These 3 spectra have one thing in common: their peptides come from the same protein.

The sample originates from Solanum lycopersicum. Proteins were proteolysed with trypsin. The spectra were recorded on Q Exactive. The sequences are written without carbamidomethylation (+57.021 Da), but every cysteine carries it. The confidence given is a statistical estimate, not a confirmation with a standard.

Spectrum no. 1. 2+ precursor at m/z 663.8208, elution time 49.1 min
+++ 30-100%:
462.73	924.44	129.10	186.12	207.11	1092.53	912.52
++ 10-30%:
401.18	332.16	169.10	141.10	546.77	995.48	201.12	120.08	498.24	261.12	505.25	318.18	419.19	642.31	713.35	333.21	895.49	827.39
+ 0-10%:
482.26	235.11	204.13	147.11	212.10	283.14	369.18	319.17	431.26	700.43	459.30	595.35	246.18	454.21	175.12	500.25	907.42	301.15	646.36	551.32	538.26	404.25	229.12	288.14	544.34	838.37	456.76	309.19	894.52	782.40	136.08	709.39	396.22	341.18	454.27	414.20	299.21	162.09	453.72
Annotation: y1 +R at 175.12; y3 +SG at 319.17; y4 +W at 505.25; y5 +H at 642.31; y6 +A at 713.35; y7 +N at 827.39; y7^2 at 414.20; y8 +P at 924.44; y8^2 at 462.73; y9 +A at 995.48; y9^2 at 498.24; y10 +P at 1092.53; y10^2 at 546.77; b2 +SF at 235.11; b3 +P at 332.16; b5 +AP at 500.25; y8-NH3 at 907.42; y8-H2O^2 at 453.72; y8-NH3^2 at 454.21; a2 at 207.11; int. PA-CO at 141.10; int. PA at 169.10; int. PN at 212.10; int. APN at 283.14; immonium F at 120.08
Sequence: SFPAPNAHWSGR - confident, 99%

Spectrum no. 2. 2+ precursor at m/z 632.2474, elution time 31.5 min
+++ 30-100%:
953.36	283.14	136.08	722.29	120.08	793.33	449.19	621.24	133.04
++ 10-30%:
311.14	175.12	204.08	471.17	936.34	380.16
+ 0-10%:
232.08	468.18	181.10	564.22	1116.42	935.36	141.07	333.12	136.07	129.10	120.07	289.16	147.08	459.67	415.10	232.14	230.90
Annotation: y1 +R at 175.12; y2 +G at 232.14; y3 +G at 289.16; y4 +C at 449.19; y5 +D at 564.22; y6 +G at 621.24; y7 +T at 722.29; y8 +A at 793.33; y9 +C at 953.36; y10 +Y at 1116.42; b2 +FY at 311.14; b3 +C at 471.17; y9-NH3 at 936.34; y9-H2O^2 at 468.18; a2 at 283.14; int. CA-CO at 204.08; int. CA at 232.08; int. CAT at 333.12; immonium F at 120.08; immonium C(cam) at 133.04; immonium Y at 136.08
Sequence: FYCATGDCGGR - confident, 99%

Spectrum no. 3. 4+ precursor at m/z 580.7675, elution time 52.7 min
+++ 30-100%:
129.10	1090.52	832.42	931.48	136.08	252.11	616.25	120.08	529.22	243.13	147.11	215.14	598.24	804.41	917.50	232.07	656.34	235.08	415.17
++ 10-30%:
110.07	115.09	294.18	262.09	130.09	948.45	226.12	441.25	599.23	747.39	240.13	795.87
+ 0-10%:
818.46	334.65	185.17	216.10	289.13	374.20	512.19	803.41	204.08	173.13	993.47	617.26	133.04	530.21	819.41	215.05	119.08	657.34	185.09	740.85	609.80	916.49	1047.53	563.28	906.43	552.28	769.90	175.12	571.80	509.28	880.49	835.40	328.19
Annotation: y1 +K at 147.11; y2 +F at 294.18; y3 +F at 441.25; y5 +SQ at 656.34; y6 +Y at 819.41; y7 +S at 906.43; y8 +S at 993.47; y9 +P at 1090.52; y10^2 +K at 609.80; b2 +NH at 252.11; b3 +Y at 415.17; b4 +N at 529.22; b5 +S at 616.25; y1-H2O at 129.10; y1-NH3 at 130.09; y4-NH3 at 552.28; y13-NH3^2 at 795.87; b2-NH3 at 235.08; b4-NH3 at 512.19; b5-H2O at 598.24; b5-NH3 at 599.23; int. SP at 185.09; int. SQ at 216.10; int. PQ at 226.12; int. TC at 262.09; int. CK at 289.13; immonium H at 110.07; immonium F at 120.08; immonium C(cam) at 133.04; immonium Y at 136.08
Sequence: NHYNSPQTCKPSSYSQFFK - confident, 99%

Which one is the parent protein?
Osmotin-like protein (Q41350).

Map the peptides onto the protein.
SFPAPNAHWSGR (68-79), FYCATGDCGGR (93-103), NHYNSPQTCKPSSYSQFFK (202-220).

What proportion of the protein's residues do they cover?
A total of 42 of 252 residues (17%).